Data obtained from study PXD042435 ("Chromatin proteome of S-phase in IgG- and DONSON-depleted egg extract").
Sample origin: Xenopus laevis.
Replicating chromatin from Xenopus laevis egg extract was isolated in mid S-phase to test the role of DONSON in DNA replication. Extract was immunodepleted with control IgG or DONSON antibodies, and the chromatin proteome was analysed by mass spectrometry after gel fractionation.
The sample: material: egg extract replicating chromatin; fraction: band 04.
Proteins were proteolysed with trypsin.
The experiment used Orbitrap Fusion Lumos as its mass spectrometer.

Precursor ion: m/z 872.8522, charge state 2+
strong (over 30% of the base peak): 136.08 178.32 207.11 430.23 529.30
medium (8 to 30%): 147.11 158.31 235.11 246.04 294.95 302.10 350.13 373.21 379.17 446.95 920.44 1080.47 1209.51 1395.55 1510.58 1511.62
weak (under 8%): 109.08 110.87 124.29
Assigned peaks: 147.11 y1; 373.21 y3; 430.23 y4; 529.30 y5; 920.44 y8; 1080.47 y9; 1209.51 y10; 1395.55 y12; 1510.58 y13; 235.11 b2; 350.13 b3; 207.11 a2; 302.10 DGE internal; 136.08 Imm-Y
Candidate: YADGEEC(cam)DFEVGPEK, 99%
Theoretical neutral mass: 1743.6934 Da
Precursor error: -2.0 ppm
Share of listed intensity explained: 73%
Bond coverage: 9 of 14
Measured neutral mass: 1743.690 Da